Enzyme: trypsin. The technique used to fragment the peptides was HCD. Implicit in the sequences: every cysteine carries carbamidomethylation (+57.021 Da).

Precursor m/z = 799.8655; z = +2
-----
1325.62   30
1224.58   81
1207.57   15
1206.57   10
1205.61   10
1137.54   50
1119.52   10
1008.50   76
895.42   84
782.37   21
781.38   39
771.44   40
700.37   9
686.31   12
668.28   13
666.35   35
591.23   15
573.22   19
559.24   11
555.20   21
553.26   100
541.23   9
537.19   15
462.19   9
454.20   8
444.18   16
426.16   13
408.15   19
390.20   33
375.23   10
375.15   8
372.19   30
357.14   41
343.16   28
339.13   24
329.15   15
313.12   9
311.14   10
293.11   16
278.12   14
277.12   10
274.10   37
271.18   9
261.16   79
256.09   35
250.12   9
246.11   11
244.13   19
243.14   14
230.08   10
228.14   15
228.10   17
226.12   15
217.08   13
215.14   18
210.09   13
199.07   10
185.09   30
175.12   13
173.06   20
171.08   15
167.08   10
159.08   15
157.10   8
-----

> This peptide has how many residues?
14 amino acid residues.

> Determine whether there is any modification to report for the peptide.
Yes: deamidation on N1.

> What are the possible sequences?
N[+0.9840]GTTSEINDIYENK, confident, 99%

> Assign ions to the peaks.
{"y2": 261.16, "y3": 390.20, "y4": 553.26, "y5": 666.35, "y6": 781.38, "y7": 895.42, "y8": 1008.50, "y9": 1137.54, "y10": 1224.58, "y11": 1325.62, "b2": 173.06, "b3": 274.10, "b4": 375.15, "b5": 462.19, "b6": 591.23, "y2-17": 244.13, "y3-18": 372.19, "y9-18": 1119.52, "y10-18": 1206.57, "b3-18": 256.09, "b4-18": 357.14, "b5-18": 444.18, "b6-18": 573.22, "b7-18": 686.31, "a3": 246.11, "internal GT": 159.08, "internal SE-18": 199.07, "internal EI-28": 215.14, "internal SE": 217.08, "internal IN": 228.14, "internal ND": 230.08, "internal EI": 243.14, "internal YE": 293.11, "internal IND": 343.16, "y10-18 M+1": 1207.57}

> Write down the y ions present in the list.
y2, y3, y4, y5, y6, y7, y8, y9, y10 and y11.

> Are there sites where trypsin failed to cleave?
The peptide contains none.

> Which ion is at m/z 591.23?
The ion observed at m/z 591.23 is b6. It represents the first 6 residues (NGTTSE), charge 1+.

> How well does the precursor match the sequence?
That is an error of +3.6 ppm, since the calculated m/z is 799.8627.